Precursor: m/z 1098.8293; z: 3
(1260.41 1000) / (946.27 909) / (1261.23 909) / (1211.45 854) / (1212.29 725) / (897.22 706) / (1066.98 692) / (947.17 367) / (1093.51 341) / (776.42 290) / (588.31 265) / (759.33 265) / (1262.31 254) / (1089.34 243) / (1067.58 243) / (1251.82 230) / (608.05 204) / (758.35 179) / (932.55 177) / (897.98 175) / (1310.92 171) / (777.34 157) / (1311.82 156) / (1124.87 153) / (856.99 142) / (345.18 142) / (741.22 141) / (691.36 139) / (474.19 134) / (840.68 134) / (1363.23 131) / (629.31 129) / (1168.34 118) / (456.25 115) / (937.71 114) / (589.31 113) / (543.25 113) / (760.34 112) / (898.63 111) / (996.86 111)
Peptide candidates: {"GSEAESNTPSSASAQPQLNGS[+79.9663]PGKQLCPSQTR": "more likely than not, 80%"}
Neutral mass: 3293.466 Da
Peaks accounted for: 1260.41 (y24++), 946.27 (y17++), 1211.45 (y23++ or y24-H3PO4++), 897.22 (y17-H3PO4++ or y16++), 776.42 (b8), 588.31 (y5), 759.33 (b8-NH3), 1089.34 (y20++ or b22++), 608.05 (y11++), 758.35 (b8-H2O), 932.55 (y8), 1310.92 (y25++), 777.34 (b8 isotope), 1124.87 (y21++), 345.18 (b4), 691.36 (y6), 474.19 (b5), 840.68 (y24+++), 1168.34 (y22++), 456.25 (b5-H2O), 589.31 (y5 isotope), 543.25 (b6-H2O), 760.34 (b8-NH3 isotope), 996.86 (y19-H3PO4++)

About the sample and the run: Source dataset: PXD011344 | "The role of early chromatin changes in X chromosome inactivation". The sample comes from Mus musculus. The study examines the order of chromatin and transcription changes during X chromosome loss of activity, induced by doxycycline-driven Xist expression in female mouse embryonic stem cells. To find HDAC3 interaction partners, anti-FLAG immunoprecipitations from endogenously 3xFLAG-tagged HDAC3 cells were compared with untagged parental cells by label-free mass spectrometry, in five replicates each. The sample: strain: TX1072 female embryonic stem cell line or derived clone; material: embryonic stem cell nuclear extract; extract: anti-FLAG immunoprecipitation, on-bead digest. Digestion was done with trypsin. Spectra from Orbitrap Fusion, fragmentation method HCD. Fragments were measured at unit resolution, so match them within 0.5 m/z.